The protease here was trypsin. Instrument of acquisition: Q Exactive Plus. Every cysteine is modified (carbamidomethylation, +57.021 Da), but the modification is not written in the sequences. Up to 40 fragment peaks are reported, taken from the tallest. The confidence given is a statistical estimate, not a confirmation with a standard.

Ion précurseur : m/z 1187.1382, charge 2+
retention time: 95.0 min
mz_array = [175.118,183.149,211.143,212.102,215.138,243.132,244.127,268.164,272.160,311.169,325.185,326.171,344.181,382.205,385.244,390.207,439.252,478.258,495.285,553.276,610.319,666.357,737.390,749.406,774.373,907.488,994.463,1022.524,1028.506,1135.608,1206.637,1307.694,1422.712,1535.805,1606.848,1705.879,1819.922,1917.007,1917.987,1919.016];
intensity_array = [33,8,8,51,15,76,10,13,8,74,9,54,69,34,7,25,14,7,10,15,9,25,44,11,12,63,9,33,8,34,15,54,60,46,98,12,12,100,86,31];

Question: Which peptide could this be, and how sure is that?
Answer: LETLPNVALDTALDAVALYSQR (high, 99%)

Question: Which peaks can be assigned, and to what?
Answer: 175.118 -> y1, 183.149 -> LP-CO internal, 211.143 -> LP internal, 212.102 -> PN internal, 215.138 -> a2, 243.132 -> b2, 311.169 -> PNV internal, 325.185 -> LPN internal, 326.171 -> b3-H2O, 344.181 -> b3, 382.205 -> PNVA internal, 390.207 -> y3, 439.252 -> b4-H2O, 553.276 -> y4, 610.319 -> PNVALD internal, 666.357 -> y5, 737.390 -> y6, 749.406 -> b7-H2O, 907.488 -> y8, 1022.524 -> y9, 1135.608 -> y10, 1206.637 -> y11, 1307.694 -> y12, 1422.712 -> y13, 1535.805 -> y14, 1606.848 -> y15, 1705.879 -> y16, 1819.922 -> y17, 1917.007 -> y18

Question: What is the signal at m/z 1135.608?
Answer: m/z 1135.608 = y10; the last 10 residues (LDAVALYSQR), charge 1+.

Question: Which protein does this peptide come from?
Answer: Uncharacterized protein (PTTT1_LOCUS16050, A0A8J9TJ00), residues 69 to 90.